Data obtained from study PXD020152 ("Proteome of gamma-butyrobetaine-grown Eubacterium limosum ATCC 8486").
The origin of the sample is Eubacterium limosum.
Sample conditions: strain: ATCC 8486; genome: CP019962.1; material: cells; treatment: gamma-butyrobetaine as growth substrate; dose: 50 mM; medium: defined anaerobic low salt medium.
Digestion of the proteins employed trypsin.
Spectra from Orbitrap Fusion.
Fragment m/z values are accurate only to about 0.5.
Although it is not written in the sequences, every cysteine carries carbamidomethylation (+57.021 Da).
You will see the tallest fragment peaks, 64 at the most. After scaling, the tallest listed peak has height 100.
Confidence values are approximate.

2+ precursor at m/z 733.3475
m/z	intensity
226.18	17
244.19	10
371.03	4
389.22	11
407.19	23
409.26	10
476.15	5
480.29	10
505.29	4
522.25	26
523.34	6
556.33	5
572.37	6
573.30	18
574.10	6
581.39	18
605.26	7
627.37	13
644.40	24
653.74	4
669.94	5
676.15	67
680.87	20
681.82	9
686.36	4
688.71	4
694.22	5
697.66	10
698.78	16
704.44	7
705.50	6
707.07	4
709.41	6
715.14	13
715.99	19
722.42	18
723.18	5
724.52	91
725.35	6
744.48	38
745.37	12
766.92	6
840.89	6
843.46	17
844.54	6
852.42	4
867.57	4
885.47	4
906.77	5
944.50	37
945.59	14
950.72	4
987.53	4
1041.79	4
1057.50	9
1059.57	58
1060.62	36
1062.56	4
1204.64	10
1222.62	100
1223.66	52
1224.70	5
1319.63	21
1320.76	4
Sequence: DKYDTVYTAFDK (0.99)
Molecular formula: C67H96N14O23 | Precursor error: +2.2 ppm | Share of listed intensity explained: 74% | Precursor neutral mass: 1464.680 Da | Stretches of unproven order: none
Assigned peaks: 226.18 -> b2-H2O, 244.19 -> b2, 389.22 -> b3-H2O, 407.19 -> b3, 409.26 -> y3, 480.29 -> y4, 505.29 -> b4-NH3, 522.25 -> b4, 523.34 -> b4 M+1, 581.39 -> y5, 605.26 -> b5-H2O, 676.15 -> y11(2+), 704.44 -> b6-H2O, 722.42 -> b6, 724.52 -> precursor-H2O(2+), 744.48 -> y6, 745.37 -> y6 M+1, 843.46 -> y7, 844.54 -> y7 M+1, 867.57 -> b7-H2O, 885.47 -> b7, 944.50 -> y8, 945.59 -> y8 M+1, 1057.50 -> b9, 1059.57 -> y9, 1060.62 -> y9 M+1, 1204.64 -> b10, 1222.62 -> y10, 1223.66 -> y10 M+1, 1319.63 -> b11, 1320.76 -> b11 M+1